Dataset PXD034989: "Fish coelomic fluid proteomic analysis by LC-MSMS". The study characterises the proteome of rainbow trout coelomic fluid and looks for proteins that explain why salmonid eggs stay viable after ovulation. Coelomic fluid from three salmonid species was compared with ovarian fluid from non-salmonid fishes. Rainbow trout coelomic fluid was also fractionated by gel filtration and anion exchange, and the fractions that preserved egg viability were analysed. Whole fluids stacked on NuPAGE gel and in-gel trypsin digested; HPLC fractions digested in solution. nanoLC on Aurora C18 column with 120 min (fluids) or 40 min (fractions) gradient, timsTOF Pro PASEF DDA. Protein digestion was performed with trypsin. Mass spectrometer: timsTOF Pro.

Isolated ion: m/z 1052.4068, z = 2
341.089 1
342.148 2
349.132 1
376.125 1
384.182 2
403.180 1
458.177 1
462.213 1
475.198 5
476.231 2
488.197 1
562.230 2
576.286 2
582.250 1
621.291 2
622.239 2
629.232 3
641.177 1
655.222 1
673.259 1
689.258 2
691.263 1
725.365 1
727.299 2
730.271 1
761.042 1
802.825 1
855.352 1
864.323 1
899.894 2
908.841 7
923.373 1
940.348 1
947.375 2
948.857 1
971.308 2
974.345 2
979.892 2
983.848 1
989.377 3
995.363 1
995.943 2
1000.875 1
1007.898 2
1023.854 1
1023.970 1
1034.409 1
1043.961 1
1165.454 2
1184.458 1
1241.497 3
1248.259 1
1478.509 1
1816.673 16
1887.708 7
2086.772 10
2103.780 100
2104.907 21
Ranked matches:
- NTC(+57.02)VSEGDGPFC(+57.02)C(+57.02)SADEAK | 0.90
Mods: carbamidomethylation on C3, carbamidomethylation on C12 and carbamidomethylation on C13
Calculated monoisotopic mass: 2102.7980 Da
Error: +0.5 ppm
Bonds covered: 9 of 18
Residues whose order the peaks leave open: T2-C3, G7-D8, P10-F11, C12-A15, D16-K19
Ion assignments: b3 = 376.125 | b4-NH3 = 458.177 | y4 = 462.213 | b4 = 475.198 | b5 = 562.230 | b6-H2O = 673.259 | b6 = 691.263 | b7-H2O = 730.271 | y8 = 940.348 | y18++ = 995.363 | y10 = 1184.458 | y11 = 1241.497